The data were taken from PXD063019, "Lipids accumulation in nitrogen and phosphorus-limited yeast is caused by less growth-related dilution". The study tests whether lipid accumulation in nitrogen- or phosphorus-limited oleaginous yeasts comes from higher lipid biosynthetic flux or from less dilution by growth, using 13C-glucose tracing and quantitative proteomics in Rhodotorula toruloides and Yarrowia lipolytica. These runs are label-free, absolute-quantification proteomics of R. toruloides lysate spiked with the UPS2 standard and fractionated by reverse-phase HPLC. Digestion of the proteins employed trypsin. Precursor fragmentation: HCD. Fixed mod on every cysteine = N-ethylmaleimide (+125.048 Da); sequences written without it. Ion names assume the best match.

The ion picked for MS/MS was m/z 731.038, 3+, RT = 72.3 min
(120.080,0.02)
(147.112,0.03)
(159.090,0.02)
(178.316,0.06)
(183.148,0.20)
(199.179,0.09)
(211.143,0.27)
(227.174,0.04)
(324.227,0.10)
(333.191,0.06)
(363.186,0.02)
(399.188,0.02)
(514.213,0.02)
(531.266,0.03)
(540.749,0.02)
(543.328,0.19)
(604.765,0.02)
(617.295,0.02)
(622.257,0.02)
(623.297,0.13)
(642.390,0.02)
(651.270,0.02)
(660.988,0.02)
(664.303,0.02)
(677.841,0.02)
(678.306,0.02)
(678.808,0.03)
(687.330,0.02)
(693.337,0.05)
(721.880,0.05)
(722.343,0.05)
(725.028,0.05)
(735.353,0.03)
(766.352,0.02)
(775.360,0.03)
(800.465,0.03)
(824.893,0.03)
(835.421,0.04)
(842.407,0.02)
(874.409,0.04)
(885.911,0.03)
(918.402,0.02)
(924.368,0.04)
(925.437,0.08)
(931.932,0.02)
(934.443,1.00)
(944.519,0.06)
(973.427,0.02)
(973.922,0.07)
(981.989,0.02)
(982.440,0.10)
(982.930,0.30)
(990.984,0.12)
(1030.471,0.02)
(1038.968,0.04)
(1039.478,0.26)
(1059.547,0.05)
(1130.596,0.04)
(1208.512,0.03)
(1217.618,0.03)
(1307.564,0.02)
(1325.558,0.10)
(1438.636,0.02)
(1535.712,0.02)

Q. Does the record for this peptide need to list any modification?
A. The answer is no.

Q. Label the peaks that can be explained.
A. 147.11 -> y1 +K; 333.19 -> y2 +W; 543.33 -> y4 +PL; 642.39 -> y5 +V; 800.47 -> y7 +SA; 944.52 -> y9 +GS; 1059.55 -> y10 +D; 1130.60 -> y11 +A; 1217.62 -> y12 +S; 677.84 -> y13^2 +H; 735.35 -> y14^2 +D; 842.41 -> y16^2 +VD; 885.91 -> y17^2 +S; 934.44 -> y18^2 +P; 623.30 -> y18^3; 990.98 -> y19^2 +I; 660.99 -> y19^3; 211.14 -> b2 +LP; 324.23 -> b3 +I; 531.27 -> b10^2; 775.36 -> b16^2; 824.89 -> b17^2 +V; 925.44 -> y18-18^2; 981.99 -> y19-18^2; 766.35 -> b16-18^2; 183.15 -> a2; 725.03 -> p-18^3; 399.19 -> internal-PSVD; 514.21 -> internal-PSVDD; 651.27 -> internal-PSVDDH; 159.09 -> immonium W

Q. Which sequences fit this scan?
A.
- LPIPSVDDHSADGSSAVPLWK (0.99)